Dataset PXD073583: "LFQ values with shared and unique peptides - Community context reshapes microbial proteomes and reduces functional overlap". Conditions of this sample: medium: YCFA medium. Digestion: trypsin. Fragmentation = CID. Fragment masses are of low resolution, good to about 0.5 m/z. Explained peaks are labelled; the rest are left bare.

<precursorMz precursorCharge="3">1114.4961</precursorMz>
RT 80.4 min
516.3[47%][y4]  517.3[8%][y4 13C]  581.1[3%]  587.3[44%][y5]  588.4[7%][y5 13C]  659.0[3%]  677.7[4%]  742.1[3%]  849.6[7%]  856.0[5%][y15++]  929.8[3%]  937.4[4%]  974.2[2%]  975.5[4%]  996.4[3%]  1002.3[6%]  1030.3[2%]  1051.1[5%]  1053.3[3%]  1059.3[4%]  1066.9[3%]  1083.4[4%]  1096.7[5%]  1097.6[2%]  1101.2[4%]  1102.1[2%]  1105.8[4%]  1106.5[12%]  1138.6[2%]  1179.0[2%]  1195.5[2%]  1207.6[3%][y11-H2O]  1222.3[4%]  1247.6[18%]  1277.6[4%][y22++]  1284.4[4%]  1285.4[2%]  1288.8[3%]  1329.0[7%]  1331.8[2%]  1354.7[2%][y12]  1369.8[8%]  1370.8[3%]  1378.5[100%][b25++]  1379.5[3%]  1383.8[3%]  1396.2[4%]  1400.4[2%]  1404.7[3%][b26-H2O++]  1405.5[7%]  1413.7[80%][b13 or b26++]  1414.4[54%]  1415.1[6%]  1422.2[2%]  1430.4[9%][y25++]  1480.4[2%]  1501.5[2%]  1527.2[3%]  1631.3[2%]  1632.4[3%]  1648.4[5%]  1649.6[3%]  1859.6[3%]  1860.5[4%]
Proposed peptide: VNAVVSSMDAFYEAFDIQEGDGM(ox)YVAPEDR, very likely, 90%
PTMs: oxidation on M23 | Molecular formula: C145H213N35O52S2 | Monoisotopic mass: 3340.4540 Da | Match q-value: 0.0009 | Order not fixed by the main ion series: V1-V5, S6-M8, D9-F15, D16-Q18, E19-V25, P27-R30